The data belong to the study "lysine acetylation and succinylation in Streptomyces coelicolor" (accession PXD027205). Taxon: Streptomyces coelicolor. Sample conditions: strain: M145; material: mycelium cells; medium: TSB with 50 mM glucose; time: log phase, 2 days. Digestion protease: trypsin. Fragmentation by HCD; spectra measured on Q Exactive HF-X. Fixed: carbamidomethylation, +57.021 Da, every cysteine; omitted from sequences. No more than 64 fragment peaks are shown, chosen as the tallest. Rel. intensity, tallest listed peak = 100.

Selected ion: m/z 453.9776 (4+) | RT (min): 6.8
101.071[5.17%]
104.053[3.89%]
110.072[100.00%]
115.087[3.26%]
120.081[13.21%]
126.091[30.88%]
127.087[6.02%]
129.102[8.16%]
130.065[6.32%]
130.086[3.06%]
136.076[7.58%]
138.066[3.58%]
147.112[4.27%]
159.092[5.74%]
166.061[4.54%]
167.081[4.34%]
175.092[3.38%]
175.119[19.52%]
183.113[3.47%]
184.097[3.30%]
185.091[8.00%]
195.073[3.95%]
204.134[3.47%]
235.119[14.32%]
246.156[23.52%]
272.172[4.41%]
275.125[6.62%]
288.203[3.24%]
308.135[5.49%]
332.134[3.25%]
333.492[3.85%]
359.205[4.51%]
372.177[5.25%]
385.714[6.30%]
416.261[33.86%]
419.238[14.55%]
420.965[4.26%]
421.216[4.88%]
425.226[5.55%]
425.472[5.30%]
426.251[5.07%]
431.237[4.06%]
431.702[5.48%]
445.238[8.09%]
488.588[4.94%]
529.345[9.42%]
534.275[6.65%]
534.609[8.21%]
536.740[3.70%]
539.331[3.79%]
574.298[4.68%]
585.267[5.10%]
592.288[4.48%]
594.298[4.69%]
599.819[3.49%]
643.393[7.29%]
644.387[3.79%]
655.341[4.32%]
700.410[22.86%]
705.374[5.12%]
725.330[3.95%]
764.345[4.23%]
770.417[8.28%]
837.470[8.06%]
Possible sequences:
#1 DPHHQDFVHGNIK[Acetyl]AR - 0.99
Elemental formula: C79H117N27O23; Calculated monoisotopic mass: 1811.8816 Da; Share of listed intensity explained: 65%; Cleavages seen: 10 of 14; Source protein: NH(3)-dependent NAD(+) synthetase (nadE, Q9RJM5); Observed mass: 1811.881 Da; Stretches of unproven order: D1-P2, H4-Q5, D6-V8
Annotated peaks: {"101.071": "imm Q", "110.072": "imm H", "120.081": "imm F", "126.091": "imm K(ac)-NH3", "175.119": "y1+", "185.091": "a2+", "235.119": "PH internal", "246.156": "y2+", "275.125": "HH internal", "308.135": "b5++", "332.134": "b3-H2O+", "372.177": "PHH internal", "416.261": "y3+", "419.238": "y7++", "488.588": "y12+++", "529.345": "y4+", "534.275": "y13+++", "534.609": "y13+++ isotope", "599.819": "y10++", "643.393": "y5+", "655.341": "y11-NH3++", "700.410": "y6+", "837.470": "y7+"}